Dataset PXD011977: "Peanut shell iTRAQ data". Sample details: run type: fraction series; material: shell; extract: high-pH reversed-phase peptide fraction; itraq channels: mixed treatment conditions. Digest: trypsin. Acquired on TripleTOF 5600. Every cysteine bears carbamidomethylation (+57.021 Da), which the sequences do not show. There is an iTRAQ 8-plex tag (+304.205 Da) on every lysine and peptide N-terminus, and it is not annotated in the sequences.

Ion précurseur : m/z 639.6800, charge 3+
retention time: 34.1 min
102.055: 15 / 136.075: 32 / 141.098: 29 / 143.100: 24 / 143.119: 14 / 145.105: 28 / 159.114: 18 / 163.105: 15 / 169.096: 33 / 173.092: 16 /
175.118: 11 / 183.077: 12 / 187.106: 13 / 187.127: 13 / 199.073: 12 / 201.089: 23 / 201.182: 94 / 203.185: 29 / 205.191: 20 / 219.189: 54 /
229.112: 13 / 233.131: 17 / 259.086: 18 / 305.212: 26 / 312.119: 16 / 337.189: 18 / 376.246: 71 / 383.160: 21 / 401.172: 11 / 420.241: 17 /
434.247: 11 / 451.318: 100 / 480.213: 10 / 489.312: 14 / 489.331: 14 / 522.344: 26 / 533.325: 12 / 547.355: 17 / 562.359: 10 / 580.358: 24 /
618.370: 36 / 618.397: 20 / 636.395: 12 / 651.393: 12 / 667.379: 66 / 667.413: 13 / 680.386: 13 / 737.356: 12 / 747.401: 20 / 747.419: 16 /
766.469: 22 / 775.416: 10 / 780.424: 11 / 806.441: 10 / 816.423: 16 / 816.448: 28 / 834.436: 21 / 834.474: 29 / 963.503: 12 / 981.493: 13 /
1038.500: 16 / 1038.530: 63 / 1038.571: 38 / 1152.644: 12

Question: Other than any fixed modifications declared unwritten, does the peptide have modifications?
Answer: None.

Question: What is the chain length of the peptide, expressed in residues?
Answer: The peptide has 12 residues.

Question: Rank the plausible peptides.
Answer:
  ALEESFGIVSEK, firm

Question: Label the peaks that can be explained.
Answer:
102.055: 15 Imm-E / 136.075: 32 ? / 141.098: 29 ? / 143.100: 24 ? / 143.119: 14 ? / 145.105: 28 ? / 159.114: 18 ? / 163.105: 15 ? / 169.096: 33 ? / 173.092: 16 ? /
175.118: 11 ? / 183.077: 12 ? / 187.106: 13 ? / 187.127: 13 ? / 199.073: 12 ? / 201.089: 23 ? / 201.182: 94 ? / 203.185: 29 ? / 205.191: 20 ? / 219.189: 54 ? /
229.112: 13 ? / 233.131: 17 ? / 259.086: 18 ? / 305.212: 26 whole tag / 312.119: 16 ? / 337.189: 18 ? / 376.246: 71 b1 / 383.160: 21 ? / 401.172: 11 ? / 420.241: 17 ? /
434.247: 11 ? / 451.318: 100 y1 / 480.213: 10 ? / 489.312: 14 ? / 489.331: 14 b2 / 522.344: 26 ? / 533.325: 12 y7-H2O²⁺ / 547.355: 17 ? / 562.359: 10 y2-H2O / 580.358: 24 y2 /
618.370: 36 b3 / 618.397: 20 ? / 636.395: 12 ? / 651.393: 12 ? / 667.379: 66 y3 / 667.413: 13 ? / 680.386: 13 ? / 737.356: 12 ? / 747.401: 20 ? / 747.419: 16 b4 /
766.469: 22 y4 / 775.416: 10 ? / 780.424: 11 ? / 806.441: 10 a5 / 816.423: 16 ? / 816.448: 28 b5-H2O / 834.436: 21 b5 / 834.474: 29 ? / 963.503: 12 b6-H2O / 981.493: 13 b6 /
1038.500: 16 ? / 1038.530: 63 b7 / 1038.571: 38 ? / 1152.644: 12 y8-H2O

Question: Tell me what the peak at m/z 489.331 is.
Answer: The ion b2 accounts for m/z 489.331: the first 2 residues (AL), charge 1+.

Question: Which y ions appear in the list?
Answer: y1, y2, y3 and y4.

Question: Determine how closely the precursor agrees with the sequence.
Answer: Calculated m/z 639.6978 implies an error of -27.8 ppm.